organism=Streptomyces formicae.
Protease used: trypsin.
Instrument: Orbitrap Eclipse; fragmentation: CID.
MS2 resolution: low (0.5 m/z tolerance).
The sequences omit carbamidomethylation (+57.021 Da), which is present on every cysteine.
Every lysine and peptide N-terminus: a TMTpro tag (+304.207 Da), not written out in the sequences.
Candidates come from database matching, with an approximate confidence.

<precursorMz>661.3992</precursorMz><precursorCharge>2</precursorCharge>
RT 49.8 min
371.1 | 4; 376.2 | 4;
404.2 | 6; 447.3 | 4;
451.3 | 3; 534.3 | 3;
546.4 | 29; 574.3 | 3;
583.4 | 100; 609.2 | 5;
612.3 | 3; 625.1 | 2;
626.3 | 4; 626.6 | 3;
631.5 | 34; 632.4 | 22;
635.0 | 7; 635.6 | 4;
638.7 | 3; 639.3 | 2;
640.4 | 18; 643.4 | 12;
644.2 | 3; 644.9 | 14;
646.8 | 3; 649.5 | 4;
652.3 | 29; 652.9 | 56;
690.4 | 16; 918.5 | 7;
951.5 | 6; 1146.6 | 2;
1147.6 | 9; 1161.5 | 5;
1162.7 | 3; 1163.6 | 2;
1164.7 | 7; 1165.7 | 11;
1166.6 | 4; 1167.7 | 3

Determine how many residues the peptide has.
8 amino acid residues.

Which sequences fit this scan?
VVEYRPVR, 95%

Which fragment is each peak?
371.1 is y3 | 690.4 is y5 | 918.5 is y7 | 404.2 is b1 | 632.4 is b3 | 951.5 is b5 | 1147.6 is b7 | 376.2 is a1 | 652.3 is precursor-H2O++